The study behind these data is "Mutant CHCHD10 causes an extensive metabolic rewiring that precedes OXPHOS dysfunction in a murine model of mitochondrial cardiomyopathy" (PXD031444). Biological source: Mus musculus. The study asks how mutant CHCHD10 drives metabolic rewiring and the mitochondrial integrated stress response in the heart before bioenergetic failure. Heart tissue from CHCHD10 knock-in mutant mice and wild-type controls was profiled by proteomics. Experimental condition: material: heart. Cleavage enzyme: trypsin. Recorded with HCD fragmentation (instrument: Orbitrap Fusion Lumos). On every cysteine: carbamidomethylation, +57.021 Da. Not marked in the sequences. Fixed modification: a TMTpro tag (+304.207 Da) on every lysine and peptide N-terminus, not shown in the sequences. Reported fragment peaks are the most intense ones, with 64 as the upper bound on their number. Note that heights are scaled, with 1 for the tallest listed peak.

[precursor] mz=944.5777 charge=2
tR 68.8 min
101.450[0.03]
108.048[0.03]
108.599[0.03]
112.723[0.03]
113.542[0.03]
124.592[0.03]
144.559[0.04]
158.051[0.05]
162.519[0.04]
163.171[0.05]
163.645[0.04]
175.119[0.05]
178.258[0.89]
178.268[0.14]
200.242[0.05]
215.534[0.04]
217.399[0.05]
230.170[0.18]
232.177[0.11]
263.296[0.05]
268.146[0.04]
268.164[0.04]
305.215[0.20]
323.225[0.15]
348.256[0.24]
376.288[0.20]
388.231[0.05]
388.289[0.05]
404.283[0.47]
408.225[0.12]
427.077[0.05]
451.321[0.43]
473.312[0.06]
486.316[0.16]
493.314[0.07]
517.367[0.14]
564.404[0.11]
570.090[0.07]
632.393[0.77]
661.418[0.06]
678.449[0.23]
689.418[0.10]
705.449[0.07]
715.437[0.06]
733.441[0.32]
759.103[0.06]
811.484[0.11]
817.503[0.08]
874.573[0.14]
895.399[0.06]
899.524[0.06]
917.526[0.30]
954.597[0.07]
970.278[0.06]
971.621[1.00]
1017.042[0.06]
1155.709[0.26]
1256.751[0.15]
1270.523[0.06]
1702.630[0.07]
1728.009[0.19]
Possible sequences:
1) VLDTPSPPVNLK 99%
Elemental formula: C74[13C]14H148N16[15N]4O24 | Theoretical neutral mass: 1887.1326 Da | Explained intensity: 59% | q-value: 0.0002 | Observed mass: 1887.141 Da | Order not fixed by the main ion series: P5-S6, P8-V9
Peak assignments: 305.215 (cleaved tag) | 376.288 (a1) | 404.283 (b1) | 408.225 (internal-PPVN) | 451.321 (y1) | 486.316 (y6++) | 517.367 (b2) | 564.404 (y2) | 632.393 (b3) | 661.418 (y3-NH3) | 678.449 (y3) | 705.449 (a4) | 715.437 (b4-H2O) | 733.441 (b4) | 874.573 (y5) | 899.524 (b6-H2O) | 917.526 (b6) | 954.597 (y6-NH3) | 971.621 (y6) | 1155.709 (y8) | 1256.751 (y9)